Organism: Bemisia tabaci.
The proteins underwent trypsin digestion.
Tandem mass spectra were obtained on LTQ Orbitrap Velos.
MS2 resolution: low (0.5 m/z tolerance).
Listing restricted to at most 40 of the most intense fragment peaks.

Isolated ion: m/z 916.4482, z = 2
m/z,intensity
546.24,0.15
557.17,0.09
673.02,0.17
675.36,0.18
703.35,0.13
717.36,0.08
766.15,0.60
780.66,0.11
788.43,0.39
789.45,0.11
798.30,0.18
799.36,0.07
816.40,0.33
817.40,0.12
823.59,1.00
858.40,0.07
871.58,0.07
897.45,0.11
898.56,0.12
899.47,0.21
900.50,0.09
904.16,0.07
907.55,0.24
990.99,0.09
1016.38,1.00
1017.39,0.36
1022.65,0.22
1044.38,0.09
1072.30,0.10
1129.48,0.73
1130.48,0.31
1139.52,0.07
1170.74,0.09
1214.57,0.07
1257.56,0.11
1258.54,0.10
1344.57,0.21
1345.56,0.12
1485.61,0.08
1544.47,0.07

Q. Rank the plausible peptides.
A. ADDGESKIVELEEELR 99%

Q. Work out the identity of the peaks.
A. 546.24 y4, 675.36 y5, 788.43 y6, 1016.38 y8, 1129.48 y9, 1257.56 y10, 1344.57 y11, 673.02 y11²⁺, 766.15 y13²⁺, 823.59 y14²⁺, 703.35 b7, 816.40 b8, 1044.38 b10, 1544.47 b14, 899.47 y7-H2O, 557.17 b6-H2O, 798.30 b8-H2O, 897.45 b9-H2O, 1139.52 b11-H2O, 907.55 precursor-H2O²⁺, 789.45 y6 iso1, 817.40 b8 iso1, 900.50 y7-H2O iso1, 1017.39 y8 iso1, 1130.48 y9 iso1, 1258.54 y10 iso1, 1345.56 y11 iso1

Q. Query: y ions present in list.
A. y4, y5, y6, y8, y9, y10, y11, y13 and y14.

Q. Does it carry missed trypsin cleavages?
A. The peptide has 1, after K7.